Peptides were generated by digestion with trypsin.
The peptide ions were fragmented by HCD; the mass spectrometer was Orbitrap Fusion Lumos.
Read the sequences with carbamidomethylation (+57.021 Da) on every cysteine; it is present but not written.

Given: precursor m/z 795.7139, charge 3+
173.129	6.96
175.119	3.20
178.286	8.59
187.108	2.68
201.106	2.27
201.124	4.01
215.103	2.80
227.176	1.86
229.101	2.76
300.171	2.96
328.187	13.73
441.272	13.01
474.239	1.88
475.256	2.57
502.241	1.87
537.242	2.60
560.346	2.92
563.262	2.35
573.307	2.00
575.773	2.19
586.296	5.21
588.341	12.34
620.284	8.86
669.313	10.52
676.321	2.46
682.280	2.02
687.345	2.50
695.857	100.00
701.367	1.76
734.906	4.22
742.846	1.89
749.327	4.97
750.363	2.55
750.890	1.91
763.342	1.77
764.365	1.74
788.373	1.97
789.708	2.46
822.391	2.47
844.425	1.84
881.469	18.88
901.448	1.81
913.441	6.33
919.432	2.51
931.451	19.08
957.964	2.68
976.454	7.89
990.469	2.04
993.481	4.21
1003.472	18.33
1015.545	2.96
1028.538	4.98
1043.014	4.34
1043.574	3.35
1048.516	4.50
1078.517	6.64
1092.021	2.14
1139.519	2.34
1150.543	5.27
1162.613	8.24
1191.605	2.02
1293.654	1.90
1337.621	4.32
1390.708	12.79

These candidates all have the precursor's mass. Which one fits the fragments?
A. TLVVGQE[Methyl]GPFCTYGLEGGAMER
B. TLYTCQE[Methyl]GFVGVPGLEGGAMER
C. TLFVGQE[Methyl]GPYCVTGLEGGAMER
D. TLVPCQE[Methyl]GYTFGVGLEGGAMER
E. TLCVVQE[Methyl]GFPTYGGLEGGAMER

Answer E: TLCVVQE[Methyl]GFPTYGGLEGGAMER.

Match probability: 90%
Interpreted peaks: 175.119 y1; 474.239 b4; 563.262 y5; 573.307 b5; 620.284 y6; 669.313 y13++; 701.367 b6; 742.846 y14++; 749.327 y7; 789.708 prec-H2O+++; 844.425 b7; 901.448 b8; 919.432 y9; 976.454 y10; 1048.516 b9; 1139.519 y11; 1337.621 y13